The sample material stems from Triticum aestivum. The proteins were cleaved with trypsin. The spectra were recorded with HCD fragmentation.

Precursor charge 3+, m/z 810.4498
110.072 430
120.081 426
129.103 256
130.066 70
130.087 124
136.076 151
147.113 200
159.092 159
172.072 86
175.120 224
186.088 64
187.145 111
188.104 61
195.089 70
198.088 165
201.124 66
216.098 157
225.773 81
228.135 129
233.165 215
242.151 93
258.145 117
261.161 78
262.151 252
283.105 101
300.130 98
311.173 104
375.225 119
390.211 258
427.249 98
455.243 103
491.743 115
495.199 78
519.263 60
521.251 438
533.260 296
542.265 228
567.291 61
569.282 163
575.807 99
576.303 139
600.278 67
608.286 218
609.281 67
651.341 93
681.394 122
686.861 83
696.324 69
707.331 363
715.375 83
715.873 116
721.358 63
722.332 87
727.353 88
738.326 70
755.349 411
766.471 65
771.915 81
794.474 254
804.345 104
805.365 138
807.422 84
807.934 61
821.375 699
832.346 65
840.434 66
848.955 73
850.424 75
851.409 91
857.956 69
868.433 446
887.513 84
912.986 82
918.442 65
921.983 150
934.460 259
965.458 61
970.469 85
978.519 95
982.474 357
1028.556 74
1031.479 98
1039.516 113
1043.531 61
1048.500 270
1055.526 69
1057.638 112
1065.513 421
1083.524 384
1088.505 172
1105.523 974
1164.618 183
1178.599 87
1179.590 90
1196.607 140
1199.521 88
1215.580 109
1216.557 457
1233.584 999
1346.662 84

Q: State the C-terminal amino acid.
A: K, lysine.

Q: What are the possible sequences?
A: GRPALWIPGTDHAGIATQLVVEK
Confidence: 99%
Other candidates: -

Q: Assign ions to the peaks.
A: 147.113 -> y1 | 375.225 -> y3 | 887.513 -> y8 | 1057.638 -> y10 | 681.394 -> b6 | 794.474 -> b7 | 1164.618 -> b11 | 651.341 -> b12++ | 686.861 -> b13++ | 715.375 -> b14++ | 771.915 -> b15++ | 807.422 -> b16++ | 857.956 -> b17++ | 921.983 -> b18++ | 978.519 -> b19++ | 129.103 -> y1-H2O | 130.087 -> y1-NH3 | 258.145 -> y2-H2O | 130.066 -> y2-NH3++ | 848.955 -> b17-H2O++ | 912.986 -> b18-H2O++ | 766.471 -> a7 | 110.072 -> imm. H | 159.092 -> imm. W | 715.873 -> b14++ isotope
Probably co-isolated: FLGHNGEINTIQGNLNWMQSR [z=3] - 175.120 -> y1 | 261.161 -> b2 | 262.151 -> y2 | 390.211 -> y3 | 455.243 -> b4 | 521.251 -> y4 | 569.282 -> b5 | 707.331 -> y5 | 755.349 -> b7 | 821.375 -> y6 | 868.433 -> b8 | 934.460 -> y7 | 982.474 -> b9 | 1048.500 -> y8 | 1083.524 -> b10 | 1105.523 -> y9 | 1196.607 -> b11 | 1233.584 -> y10 | 1346.662 -> y11